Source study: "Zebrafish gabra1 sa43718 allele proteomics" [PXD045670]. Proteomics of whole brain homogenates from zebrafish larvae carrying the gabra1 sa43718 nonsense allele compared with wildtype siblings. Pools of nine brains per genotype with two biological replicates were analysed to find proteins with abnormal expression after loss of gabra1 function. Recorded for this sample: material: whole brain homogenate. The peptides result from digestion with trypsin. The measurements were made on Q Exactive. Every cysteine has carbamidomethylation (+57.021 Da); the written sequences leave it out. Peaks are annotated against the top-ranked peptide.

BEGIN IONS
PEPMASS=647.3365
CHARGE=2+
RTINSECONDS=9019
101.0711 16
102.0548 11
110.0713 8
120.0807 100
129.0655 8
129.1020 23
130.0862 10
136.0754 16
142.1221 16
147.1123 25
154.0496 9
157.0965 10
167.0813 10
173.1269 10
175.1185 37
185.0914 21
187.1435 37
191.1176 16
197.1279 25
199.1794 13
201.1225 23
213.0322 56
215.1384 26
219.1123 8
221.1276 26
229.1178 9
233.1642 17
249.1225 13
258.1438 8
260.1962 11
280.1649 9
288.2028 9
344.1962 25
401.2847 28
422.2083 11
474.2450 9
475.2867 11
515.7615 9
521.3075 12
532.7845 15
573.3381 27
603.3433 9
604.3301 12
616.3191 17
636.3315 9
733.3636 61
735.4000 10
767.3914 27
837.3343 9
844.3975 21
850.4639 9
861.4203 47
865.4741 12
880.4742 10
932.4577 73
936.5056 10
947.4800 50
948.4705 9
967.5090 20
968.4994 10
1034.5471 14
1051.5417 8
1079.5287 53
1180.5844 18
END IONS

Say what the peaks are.
120.0807 immonium F, 932.4577 y8, 733.3636 y6, 1079.5287 y9, 861.4203 y7, 187.1435 a2, 175.1185 y1, 401.2847 y3, 573.3381 y5, 215.1384 b2, 221.1276 internal TF-CO, 197.1279 b2-H2O, 344.1962 b3-H2O, 844.3975 y7-NH3, 1180.5844 y10, 101.0711 immonium Q, 191.1176 internal FA-CO, 249.1225 internal TF, 422.2083 y7-H2O++, 288.2028 y2, 229.1178 internal DL, 219.1123 internal FA

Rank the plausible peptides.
{"ITFAQCGDLIR": 0.99}
Likely also present: ISM(ox)PDVDFNLK (2+, m/z 647.82): 147.1123 y1, 201.1225 b2, 260.1962 y2, 521.3075 y4, 636.3315 y5, 735.4000 y6, 947.4800 y8